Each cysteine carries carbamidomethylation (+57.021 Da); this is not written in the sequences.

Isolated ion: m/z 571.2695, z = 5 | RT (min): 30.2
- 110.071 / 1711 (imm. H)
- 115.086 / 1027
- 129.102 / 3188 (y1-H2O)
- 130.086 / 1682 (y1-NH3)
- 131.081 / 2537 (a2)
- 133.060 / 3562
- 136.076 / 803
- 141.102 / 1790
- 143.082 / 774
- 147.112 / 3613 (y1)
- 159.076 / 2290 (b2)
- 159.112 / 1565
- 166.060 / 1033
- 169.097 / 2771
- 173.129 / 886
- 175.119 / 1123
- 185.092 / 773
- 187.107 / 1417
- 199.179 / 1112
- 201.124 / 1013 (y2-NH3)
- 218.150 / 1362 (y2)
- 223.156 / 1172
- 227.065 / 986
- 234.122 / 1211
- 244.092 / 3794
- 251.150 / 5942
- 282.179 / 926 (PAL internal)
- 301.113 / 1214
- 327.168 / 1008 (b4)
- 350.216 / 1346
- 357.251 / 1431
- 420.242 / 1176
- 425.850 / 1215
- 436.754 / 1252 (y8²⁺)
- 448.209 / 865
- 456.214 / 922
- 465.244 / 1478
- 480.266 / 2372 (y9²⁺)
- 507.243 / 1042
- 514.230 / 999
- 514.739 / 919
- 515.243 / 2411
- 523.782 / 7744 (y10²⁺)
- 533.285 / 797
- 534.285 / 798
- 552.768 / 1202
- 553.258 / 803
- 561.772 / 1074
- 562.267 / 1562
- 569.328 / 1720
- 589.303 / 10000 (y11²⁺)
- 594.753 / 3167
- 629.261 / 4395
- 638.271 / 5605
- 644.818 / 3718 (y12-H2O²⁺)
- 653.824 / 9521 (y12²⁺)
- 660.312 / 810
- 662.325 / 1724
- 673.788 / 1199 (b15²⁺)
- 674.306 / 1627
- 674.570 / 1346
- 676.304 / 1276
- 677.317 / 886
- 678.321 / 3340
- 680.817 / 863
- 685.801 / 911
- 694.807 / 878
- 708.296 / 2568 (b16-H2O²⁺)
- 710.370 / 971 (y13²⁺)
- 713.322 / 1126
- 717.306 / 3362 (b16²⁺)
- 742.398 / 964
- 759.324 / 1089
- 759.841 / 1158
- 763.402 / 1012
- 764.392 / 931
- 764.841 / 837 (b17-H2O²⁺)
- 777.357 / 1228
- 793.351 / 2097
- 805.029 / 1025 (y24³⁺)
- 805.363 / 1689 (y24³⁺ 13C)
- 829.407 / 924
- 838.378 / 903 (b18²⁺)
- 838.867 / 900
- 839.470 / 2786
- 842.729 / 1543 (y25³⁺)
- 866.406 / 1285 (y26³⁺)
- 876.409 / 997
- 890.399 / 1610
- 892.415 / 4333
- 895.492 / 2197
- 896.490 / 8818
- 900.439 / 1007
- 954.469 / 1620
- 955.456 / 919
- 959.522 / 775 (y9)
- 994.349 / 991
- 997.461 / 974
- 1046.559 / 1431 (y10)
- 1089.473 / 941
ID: ASPALGSGHHDGSGDSLEMSSLDRAQAAK (confidence 0.90)
Calculated mass: 2851.3155 Da | Intensity explained: 37% | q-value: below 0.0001 | Neutral mass: 2851.311 Da | Order taken from the database: A1-S2, G6-D15, L22-A27
Likely also present: DQGPTAPDPLK (2+), giving 244.092 b2; 301.113 b3; 357.251 y3; 569.328 y5; 895.492 y9

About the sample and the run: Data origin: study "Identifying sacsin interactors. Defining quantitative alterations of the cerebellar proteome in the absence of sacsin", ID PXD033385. The study's record names Homo sapiens and Mus musculus. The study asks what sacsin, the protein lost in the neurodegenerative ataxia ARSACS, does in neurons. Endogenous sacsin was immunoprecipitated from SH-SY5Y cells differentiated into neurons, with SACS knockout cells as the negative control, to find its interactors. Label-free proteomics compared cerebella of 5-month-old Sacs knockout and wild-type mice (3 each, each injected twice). Recorded for this sample: strain: C57BL/6; material: cerebellum; genotype: wild type; extract: whole tissue lysate (8 M urea); method: Orbitrap Exploris 480. Proteins were subjected to digestion with trypsin. Fragmentation type: HCD.